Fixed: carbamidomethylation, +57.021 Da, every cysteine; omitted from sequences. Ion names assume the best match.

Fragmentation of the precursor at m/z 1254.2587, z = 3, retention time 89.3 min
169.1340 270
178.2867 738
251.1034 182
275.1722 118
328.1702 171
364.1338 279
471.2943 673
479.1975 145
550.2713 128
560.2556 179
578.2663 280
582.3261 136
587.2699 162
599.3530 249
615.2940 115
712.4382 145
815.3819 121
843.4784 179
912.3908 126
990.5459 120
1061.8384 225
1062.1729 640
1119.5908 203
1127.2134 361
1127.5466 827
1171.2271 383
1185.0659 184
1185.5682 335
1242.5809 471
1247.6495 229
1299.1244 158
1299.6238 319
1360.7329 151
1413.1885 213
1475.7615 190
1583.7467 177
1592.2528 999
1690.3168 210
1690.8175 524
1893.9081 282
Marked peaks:
  275.1722 y3+
  471.2943 y5+
  599.3530 y6+
  712.4382 y7+
  843.4784 y8+
  990.5459 y9+
  1119.5908 y10+
  1247.6495 y11+
  1360.7329 y12+
  1475.7615 y13+
  1185.0659 y22++
  1242.5809 y23++
  1299.1244 y24++
  1592.2528 y29++
  1690.3168 y31++
  1127.2134 y31+++
  251.1034 b2+
  479.1975 b4+
  578.2663 b5+
  582.3261 y6-NH3+
  1583.7467 y29-NH3++
  364.1338 b3-H2O+
  560.2556 b5-H2O+
  550.2713 a5+
  328.1702 int(MPV)
  587.2699 int(PMMNI)
  1127.5466 y31+++ 13C
  1185.5682 y22++ 13C
  1299.6238 y24++ 13C
  1690.8175 y31++ 13C
Likeliest peptide: YSMPVPMMNIIN(+0.98)GGEHADNNVDIQEFMIQPVGAK
Estimated probability: 0.85
Competing matches: YSMPVPMMNIINGGEHADN(+0.98)NVDIQEFMIQPVGAK, probability 0.05; YSMPVPMMNIINGGEHADNN(+0.98)VDIQEFMIQPVGAK, probability 0.05
Mods: deamidation on N12
Chemical formula: C163H254N42O52S4
Share of listed intensity explained: 73%
From protein: Enolase (eno, P0A6Q1)
Residues: 144-177

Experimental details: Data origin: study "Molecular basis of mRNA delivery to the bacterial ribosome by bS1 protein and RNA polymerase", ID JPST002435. Sampled organism(s): Escherichia coli. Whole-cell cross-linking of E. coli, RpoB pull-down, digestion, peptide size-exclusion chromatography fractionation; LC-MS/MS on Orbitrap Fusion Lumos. Sample details: fraction: peptide SEC fraction 7. Enzyme: trypsin. Note that the data were acquired on Orbitrap Fusion Lumos with HCD fragmentation.